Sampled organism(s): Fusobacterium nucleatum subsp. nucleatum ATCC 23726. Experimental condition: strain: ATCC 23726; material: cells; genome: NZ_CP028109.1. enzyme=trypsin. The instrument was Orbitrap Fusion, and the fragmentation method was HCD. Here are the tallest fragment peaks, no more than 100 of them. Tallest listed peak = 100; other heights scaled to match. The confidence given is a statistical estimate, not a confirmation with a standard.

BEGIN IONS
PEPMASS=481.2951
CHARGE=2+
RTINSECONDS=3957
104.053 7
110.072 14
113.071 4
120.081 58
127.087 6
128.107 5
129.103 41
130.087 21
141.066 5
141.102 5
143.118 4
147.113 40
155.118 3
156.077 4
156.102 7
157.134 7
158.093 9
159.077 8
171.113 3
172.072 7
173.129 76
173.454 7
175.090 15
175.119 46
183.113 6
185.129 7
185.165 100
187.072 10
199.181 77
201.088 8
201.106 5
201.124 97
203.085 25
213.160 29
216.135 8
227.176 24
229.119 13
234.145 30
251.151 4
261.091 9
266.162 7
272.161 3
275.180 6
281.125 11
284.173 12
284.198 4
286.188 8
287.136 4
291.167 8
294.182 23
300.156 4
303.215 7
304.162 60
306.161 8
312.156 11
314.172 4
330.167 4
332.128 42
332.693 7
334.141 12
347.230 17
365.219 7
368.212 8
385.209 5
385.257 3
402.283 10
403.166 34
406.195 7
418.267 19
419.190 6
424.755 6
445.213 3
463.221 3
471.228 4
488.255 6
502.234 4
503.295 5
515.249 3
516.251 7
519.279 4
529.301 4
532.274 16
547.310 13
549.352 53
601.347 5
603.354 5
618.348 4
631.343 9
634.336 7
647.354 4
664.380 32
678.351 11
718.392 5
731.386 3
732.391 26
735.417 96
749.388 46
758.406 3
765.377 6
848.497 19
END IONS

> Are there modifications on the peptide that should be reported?
No, none to report.

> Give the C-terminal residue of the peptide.
Arginine, i.e. R.

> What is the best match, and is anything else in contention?
LLADFVKR, near certain

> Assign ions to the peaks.
120.081 (Imm-F), 158.093 (y1-NH3), 175.119 (y1), 199.181 (a2), 227.176 (b2), 275.180 (y4²⁺), 286.188 (y2-NH3), 300.156 (int. LAD), 303.215 (y2), 332.693 (y5²⁺), 334.141 (int. ADF), 368.212 (y6²⁺), 385.257 (y3-NH3), 402.283 (y3), 424.755 (y7²⁺), 549.352 (y4), 647.354 (y5-NH3), 664.380 (y5), 718.392 (y6-NH3), 735.417 (y6), 848.497 (y7)
Probable co-eluting peptide: IVAMEALSK, charge 2, m/z 481.27; its peaks: 147.113 (y1), 213.160 (b2), 234.145 (y2), 284.198 (b3), 347.230 (y3), 418.267 (y4), 547.310 (y5), 678.351 (y6), 749.388 (y7)